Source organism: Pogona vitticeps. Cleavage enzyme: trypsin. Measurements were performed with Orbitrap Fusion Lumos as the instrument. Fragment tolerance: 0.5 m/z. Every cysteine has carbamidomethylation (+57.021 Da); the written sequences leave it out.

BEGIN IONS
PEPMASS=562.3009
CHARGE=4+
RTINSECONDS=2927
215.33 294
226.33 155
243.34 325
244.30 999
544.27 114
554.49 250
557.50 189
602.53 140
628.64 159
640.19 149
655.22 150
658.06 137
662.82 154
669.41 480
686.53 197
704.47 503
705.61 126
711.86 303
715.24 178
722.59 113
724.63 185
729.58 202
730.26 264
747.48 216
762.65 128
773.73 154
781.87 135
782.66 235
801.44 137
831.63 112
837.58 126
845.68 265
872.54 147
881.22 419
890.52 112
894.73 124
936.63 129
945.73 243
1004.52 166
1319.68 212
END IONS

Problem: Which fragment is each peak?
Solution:
244.30 → y2
557.50 → y5
704.47 → y6
890.52 → y8
1004.52 → y9
781.87 → y14++
711.86 → y19+++
243.34 → b2
722.59 → b13++
845.68 → b15++
226.33 → y2-H2O
686.53 → y6-H2O
872.54 → y8-H2O
724.63 → y13-H2O++
215.33 → a2
602.53 → y11++ or y16+++
705.61 → y6 isotope

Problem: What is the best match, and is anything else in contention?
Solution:
#1 IEAQNKPFDAKNSVFVVDPK (99%)

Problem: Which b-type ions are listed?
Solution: b2, b13 and b15.

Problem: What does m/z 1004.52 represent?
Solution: m/z 1004.52 represents y9, namely the last 9 residues (NSVFVVDPK), charge 1+.

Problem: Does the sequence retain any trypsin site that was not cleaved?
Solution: 1; cleavage was missed after K11.

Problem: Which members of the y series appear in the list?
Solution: y2, y5, y6, y8, y9, y14 and y19.